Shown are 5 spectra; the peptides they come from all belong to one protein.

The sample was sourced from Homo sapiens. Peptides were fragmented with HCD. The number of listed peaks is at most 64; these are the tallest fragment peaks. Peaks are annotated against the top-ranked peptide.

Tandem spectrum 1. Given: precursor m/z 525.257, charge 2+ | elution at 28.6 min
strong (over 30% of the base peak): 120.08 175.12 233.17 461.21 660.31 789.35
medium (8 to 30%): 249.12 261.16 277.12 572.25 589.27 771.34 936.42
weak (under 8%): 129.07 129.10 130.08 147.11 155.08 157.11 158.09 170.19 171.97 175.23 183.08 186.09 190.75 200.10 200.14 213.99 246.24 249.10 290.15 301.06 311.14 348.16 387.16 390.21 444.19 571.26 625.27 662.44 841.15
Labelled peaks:
immonium F 120.08
y1-H2O 157.11
y1-NH3 158.09
y1 175.12
int. AQ 200.10
a2 233.17
int. FE-CO 249.12
b2 261.16
int. FE 277.12
y2 290.15
int. FEA 348.16
y3-NH3 387.16
b3 390.21
y4-NH3 444.19
y4 461.21
y5-H2O 571.26
y5-NH3 572.25
y5 589.27
y6 660.31
y7-H2O 771.34
y7 789.35
y8 936.42
Suggested sequence: LFEAQGNDR, probability 99%

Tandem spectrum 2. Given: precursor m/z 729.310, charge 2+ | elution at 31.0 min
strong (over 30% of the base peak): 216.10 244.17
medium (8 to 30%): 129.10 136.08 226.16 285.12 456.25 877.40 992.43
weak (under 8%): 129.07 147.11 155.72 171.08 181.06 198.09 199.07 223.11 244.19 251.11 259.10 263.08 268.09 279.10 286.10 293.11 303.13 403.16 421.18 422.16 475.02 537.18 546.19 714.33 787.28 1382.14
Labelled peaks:
y1-H2O 129.10
immonium Y 136.08
y1 147.11
b2-H2O 198.09
b2-NH3 199.07
b2 216.10
int. SY-CO 223.11
y2-H2O 226.16
y2 244.17
int. SY 251.11
int. EE 259.10
int. YD 279.10
b3-H2O 285.12
b3-NH3 286.10
int. YE 293.11
b3 303.13
y4 456.25
int. DYEE 537.18
y6 714.33
y7 877.40
y8 992.43
Suggested sequence: TNSYDYEEPDPK, probability 99%

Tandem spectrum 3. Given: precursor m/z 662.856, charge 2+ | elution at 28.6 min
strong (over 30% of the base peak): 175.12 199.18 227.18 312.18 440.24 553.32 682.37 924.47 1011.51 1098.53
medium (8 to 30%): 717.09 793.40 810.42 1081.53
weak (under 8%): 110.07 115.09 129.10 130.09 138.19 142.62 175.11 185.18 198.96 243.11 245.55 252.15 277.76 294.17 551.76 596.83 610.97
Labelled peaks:
immonium H 110.07
y1 175.12
a2 199.18
b2 227.18
int. NQ 243.11
y2-H2O 294.17
y2 312.18
y3 440.24
y4 553.32
y5 682.37
y6-NH3 793.40
y6 810.42
y7 924.47
y8 1011.51
y9 1098.53
Suggested sequence: LLSSNQELQHR, probability 99%

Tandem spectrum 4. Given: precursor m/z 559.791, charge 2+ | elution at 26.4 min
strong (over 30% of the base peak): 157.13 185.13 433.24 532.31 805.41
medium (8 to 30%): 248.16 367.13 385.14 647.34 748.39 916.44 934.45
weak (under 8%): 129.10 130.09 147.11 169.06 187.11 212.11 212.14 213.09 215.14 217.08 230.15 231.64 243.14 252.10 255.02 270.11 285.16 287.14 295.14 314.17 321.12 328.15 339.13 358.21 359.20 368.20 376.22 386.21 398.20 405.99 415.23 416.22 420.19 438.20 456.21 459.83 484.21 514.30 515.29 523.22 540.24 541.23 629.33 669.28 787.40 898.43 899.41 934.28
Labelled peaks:
y1-H2O 129.10
y1-NH3 130.09
y1 147.11
a2 157.13
b2 185.13
int. LE-CO 215.14
int. TD 217.08
y2-H2O 230.15
int. LE 243.14
y2 248.16
int. VGQ 285.16
int. GQT 287.14
b3 314.17
y3-H2O 358.21
y3-NH3 359.20
y3 376.22
int. VGQT 386.21
y4-H2O 415.23
y4-NH3 416.22
y4 433.24
y5-H2O 514.30
y5 532.31
y6-H2O 629.33
y6 647.34
y7 748.39
y8-H2O 787.40
y8 805.41
y9-H2O 916.44
y9 934.45
Suggested sequence: ALEGTDVGQTK, probability 99%

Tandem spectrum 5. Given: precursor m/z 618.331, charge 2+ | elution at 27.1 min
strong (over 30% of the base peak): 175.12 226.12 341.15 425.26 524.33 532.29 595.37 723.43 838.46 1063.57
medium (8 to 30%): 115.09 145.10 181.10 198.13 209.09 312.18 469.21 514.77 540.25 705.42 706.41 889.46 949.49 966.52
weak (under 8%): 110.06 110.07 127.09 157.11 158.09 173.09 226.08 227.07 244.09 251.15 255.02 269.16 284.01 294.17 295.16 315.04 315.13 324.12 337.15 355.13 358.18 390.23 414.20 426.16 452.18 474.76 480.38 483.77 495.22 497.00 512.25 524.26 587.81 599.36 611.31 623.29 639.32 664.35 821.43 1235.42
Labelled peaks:
immonium H 110.07
a2 145.10
y1-H2O 157.11
y1-NH3 158.09
b2 173.09
y1 175.12
int. PQ-CO 198.13
int. PQ 226.12
int. QD 244.09
int. LH 251.15
y2-H2O 294.17
y2-NH3 295.16
y2 312.18
int. DQA 315.13
int. PQD 341.15
int. DQAV 414.20
y3 425.26
int. PQDQ 469.21
y8-H2O++ 474.76
y8++ 483.77
b5-H2O 495.22
y4 524.33
y9++ 532.29
int. PQDQA 540.25
y5 595.37
b6-H2O 623.29
y6-NH3 706.41
y6 723.43
y7-NH3 821.43
y7 838.46
y8-NH3 949.49
y8 966.52
y9 1063.57
Suggested sequence: ATPQDQAVLHR, probability 99%

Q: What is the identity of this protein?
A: Protein unc-45 homolog A (UNC45A, Q9H3U1).

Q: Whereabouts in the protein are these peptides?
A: ATPQDQAVLHR (52-62), TNSYDYEEPDPK (597-608), ALEGTDVGQTK (697-707), LFEAQGNDR (811-819), LLSSNQELQHR (871-881).

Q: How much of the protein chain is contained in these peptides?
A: covered=54; length=944 residues; coverage=6%